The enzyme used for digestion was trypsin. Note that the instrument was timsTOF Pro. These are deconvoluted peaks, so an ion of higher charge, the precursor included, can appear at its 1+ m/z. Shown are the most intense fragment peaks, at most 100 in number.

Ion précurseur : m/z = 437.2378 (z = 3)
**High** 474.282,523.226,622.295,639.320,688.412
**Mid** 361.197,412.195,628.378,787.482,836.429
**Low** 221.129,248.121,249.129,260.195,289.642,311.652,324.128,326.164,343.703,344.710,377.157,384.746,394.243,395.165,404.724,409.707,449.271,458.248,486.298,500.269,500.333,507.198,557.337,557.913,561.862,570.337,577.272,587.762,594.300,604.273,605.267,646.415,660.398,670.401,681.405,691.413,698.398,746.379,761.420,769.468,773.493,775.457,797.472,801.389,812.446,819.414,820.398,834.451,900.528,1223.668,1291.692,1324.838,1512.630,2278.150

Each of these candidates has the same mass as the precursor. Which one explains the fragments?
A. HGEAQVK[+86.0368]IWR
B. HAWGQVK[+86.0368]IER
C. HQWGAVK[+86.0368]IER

A, namely HGEAQVK[+86.0368]IWR. b and y ions matched to peaks: 12 for A, 0 for B and 0 for C.

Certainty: 90%
Fragment annotation: 361.197 y2, 474.282 y3, 688.412 y4, 344.710 y4^2, 787.482 y5, 394.243 y5^2, 324.128 b3, 395.165 b4, 523.226 b5, 622.295 b6, 311.652 b6^2, 836.429 b7, 670.401 y4-18, 377.157 b4-18, 604.273 b6-18, 605.267 b6-17, 409.707 b7-18^2, 594.300 a6